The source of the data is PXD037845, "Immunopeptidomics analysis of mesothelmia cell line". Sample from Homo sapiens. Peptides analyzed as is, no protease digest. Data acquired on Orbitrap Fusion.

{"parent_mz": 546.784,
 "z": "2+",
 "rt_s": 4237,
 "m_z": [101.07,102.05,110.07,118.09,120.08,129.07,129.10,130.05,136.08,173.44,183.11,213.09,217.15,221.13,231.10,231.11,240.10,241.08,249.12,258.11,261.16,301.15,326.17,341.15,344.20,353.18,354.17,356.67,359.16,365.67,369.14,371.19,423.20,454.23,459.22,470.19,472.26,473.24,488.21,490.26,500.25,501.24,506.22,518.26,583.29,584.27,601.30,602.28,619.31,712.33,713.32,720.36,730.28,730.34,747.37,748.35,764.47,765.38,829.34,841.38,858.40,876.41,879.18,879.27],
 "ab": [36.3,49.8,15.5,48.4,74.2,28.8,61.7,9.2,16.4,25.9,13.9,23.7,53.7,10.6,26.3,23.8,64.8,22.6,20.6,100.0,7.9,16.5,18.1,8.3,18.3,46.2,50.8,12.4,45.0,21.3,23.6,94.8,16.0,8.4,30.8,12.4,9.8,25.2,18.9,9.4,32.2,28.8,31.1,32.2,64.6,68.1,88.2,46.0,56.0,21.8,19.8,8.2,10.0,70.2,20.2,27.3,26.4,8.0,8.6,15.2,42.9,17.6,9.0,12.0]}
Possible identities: {"QEIFTEQVV": "confident, 99%"}
Elemental formula: C49H77N11O17 | Source protein: Integrator complex subunit 2 (INTS2, Q9H0H0) | Location: 523-531 | Neutral mass: 1091.553 Da
Explained peaks:
y(1) +V: 118.09
y(2) +V: 217.15
b(2) +QE: 258.11
b(3) +I: 371.19
b(4) +F: 518.26
b(5) +T: 619.31
b(6) +E: 748.35
b(7) +Q: 876.41
b(2)-18: 240.10
b(2)-17: 241.08
b(3)-18: 353.18
b(3)-17: 354.17
b(4)-18: 500.25
b(4)-17: 501.24
b(5)-18: 601.30
b(5)-17: 602.28
b(6)-18: 730.34
b(7)-18: 858.40
a(4): 490.26
a(6): 720.36
int TE-18: 213.09
int FT-28: 221.13
int TE: 231.10
int FT-18: 231.11
int FT: 249.12
int IF: 261.16
int TEQ-18: 341.15
int TEQ: 359.16
int FTEQ: 506.22
imm(E): 102.05
imm(F): 120.08